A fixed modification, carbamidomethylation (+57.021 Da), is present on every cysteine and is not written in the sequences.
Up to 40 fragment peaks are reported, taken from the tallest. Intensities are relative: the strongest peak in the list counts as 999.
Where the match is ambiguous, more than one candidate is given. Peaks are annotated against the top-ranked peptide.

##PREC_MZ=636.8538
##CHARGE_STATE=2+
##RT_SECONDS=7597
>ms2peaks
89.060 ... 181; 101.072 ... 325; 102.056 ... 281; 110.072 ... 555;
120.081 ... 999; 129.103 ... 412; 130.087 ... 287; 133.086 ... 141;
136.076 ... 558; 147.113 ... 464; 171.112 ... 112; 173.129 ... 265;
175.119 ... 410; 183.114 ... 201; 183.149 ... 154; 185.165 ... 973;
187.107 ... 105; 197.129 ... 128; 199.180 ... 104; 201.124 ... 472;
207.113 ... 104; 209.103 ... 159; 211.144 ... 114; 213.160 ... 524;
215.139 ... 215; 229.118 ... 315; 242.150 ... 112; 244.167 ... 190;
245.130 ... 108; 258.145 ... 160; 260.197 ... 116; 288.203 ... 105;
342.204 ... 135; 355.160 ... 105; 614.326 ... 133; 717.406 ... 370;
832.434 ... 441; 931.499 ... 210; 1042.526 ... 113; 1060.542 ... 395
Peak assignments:
102.056 Imm-E
175.119 y1
185.165 a2
213.160 b2
288.203 y2
342.204 b3
717.406 y6
832.434 y7
931.499 y8
1042.526 y9-H2O
1060.542 y9
First choice: LVEVDGSVWLR (confidence 99%)
Molecular formula: C58H93N15O17
Share of listed intensity explained: 35%
Backbone bonds with an ion: 6 of 10
Source protein: TOG domain-containing protein (gcn-1, B3CJ34)
Protein positions: 662-672
Protein's organism: Caenorhabditis elegans
Neutral mass: 1271.693 Da
Residues whose order the peaks leave open: L1-V2, G6-W9

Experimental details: The study covers Caenorhabditis elegans and Homo sapiens. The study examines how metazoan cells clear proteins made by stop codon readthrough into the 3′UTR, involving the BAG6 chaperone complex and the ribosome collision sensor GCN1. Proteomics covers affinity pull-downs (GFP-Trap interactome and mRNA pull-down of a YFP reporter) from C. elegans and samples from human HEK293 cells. Protein cleavage by trypsin. Acquired on Q Exactive HF with HCD.